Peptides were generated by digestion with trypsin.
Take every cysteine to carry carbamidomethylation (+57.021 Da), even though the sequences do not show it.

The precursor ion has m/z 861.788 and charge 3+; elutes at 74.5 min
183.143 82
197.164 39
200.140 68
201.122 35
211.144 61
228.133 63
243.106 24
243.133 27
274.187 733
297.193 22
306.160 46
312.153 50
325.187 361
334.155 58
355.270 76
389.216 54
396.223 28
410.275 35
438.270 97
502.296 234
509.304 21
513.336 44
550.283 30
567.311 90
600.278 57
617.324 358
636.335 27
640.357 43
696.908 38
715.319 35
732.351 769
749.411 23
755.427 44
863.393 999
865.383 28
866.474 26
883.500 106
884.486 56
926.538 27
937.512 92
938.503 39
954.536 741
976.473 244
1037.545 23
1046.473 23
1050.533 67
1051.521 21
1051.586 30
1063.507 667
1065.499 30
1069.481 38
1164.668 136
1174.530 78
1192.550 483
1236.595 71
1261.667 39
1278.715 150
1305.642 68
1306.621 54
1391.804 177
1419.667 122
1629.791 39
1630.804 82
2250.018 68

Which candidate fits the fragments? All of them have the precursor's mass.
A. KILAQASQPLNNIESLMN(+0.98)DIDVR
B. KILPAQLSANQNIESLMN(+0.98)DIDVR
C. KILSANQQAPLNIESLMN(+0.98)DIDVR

C, sequence KILSANQQAPLNIESLMN(+0.98)DIDVR. Matched b and y ions stand at 15 for A, 15 for B and 19 for C.

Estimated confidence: confident
Explained peaks:
  274.19 y2
  389.22 y3
  502.30 y4
  617.32 y5
  732.35 y6
  863.39 y7
  976.47 y8
  1063.51 y9
  1192.55 y10
  1305.64 y11
  1419.67 y12
  355.27 b3
  513.34 b5
  883.50 b8
  954.54 b9
  1051.59 b10
  1164.67 b11
  1278.72 b12
  1391.80 b13
  715.32 y6-NH3
  1046.47 y9-NH3
  1174.53 y10-H2O
  866.47 b8-NH3
  937.51 b9-NH3
  926.54 a9
  200.14 LN-CO internal
  201.12 LS internal
  211.14 PL internal
  228.13 LN internal
  243.11 NQ internal
  243.13 IE internal
  325.19 PLN internal
  396.22 APLN internal
  438.27 PLNI internal
  567.31 PLNIE internal